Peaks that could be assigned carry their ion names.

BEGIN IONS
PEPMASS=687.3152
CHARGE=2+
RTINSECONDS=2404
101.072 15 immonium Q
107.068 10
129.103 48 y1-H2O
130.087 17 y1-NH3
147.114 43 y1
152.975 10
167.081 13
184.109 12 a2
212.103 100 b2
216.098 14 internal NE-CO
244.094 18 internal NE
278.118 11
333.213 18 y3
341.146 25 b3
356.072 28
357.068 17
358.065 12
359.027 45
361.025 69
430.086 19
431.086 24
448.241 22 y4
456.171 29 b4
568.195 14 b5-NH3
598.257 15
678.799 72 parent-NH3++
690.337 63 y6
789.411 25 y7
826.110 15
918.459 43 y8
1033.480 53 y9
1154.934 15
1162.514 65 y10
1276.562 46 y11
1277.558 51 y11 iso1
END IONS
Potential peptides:
1) PNEDEVNQDSVK (high)
Modifications: none | Calculated mass: 1372.6107 Da | Mass error: +3.8 ppm | Protein's organism: Homo sapiens | Precursor neutral mass: 1372.616 Da | Order taken from the database: N7-Q8, S10-V11

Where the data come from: Species: Homo sapiens. Conditions of this sample: material: colorectal tissue, microdissected cells (FFPE); clinical group: cancer. Digestion: trypsin. The method of fragmentation was HCD.